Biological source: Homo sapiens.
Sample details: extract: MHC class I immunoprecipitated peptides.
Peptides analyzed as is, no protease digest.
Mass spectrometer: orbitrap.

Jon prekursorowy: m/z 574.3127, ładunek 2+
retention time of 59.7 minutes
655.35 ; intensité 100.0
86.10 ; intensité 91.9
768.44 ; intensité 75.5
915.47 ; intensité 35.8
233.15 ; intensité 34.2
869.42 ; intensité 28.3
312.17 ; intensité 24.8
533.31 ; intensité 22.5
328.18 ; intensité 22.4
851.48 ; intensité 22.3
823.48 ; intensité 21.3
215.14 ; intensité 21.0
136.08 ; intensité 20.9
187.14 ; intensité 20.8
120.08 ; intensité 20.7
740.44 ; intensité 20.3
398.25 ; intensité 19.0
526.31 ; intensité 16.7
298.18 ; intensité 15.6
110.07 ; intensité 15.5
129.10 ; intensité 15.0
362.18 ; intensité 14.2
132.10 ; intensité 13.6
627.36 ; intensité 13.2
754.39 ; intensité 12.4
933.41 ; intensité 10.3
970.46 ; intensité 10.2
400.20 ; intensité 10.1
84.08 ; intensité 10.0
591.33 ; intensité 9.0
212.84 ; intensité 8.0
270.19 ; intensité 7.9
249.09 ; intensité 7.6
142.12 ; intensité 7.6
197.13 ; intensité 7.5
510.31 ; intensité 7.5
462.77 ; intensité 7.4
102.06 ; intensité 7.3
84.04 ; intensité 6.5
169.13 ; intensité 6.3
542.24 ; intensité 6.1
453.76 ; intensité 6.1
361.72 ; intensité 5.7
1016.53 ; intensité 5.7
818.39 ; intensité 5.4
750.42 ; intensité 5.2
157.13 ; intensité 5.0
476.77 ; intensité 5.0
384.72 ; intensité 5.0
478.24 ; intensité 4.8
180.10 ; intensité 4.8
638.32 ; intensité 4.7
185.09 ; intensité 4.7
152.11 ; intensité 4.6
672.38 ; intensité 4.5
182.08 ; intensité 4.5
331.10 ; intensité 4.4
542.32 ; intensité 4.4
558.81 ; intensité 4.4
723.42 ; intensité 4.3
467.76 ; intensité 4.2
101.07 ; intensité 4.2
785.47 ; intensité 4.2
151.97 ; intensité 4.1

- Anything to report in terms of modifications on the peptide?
  Yes. Present: oxidation on M7.

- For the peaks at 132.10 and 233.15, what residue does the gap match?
  The two peaks differ by 101.05; this matches threonine (T), residue mass 101.05.

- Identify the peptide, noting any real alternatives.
  RLQQELM[Oxidation]TL
Probability correct: 0.99
Other candidates: none close

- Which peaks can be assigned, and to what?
  132.10 [y1 +L]; 233.15 [y2 +T]; 270.19 [b2 +RL]; 398.25 [b3 +Q]; 526.31 [b4 +Q]; 655.35 [b5 +E]; 328.18 [b5++]; 768.44 [b6 +L]; 384.72 [b6++]; 915.47 [b7 +M[Oxidation]]; 1016.53 [b8 +T]; 215.14 [y2-H2O]; 362.18 [y3-H2O]; 638.32 [b5-NH3]; 851.48 [b7-CH4SO]; 627.36 [a5]; 740.44 [a6]; 249.09 [int(M[Oxidation]T)]; 84.04 [E-H2O immonium]; 86.10 [L/I immonium]; 101.07 [Q immonium]; 102.06 [E immonium]

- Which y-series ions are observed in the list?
  y1 and y2.

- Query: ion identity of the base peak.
  At m/z 655.35 the ion is b5, which denotes the first 5 residues (RLQQE), charge 1+.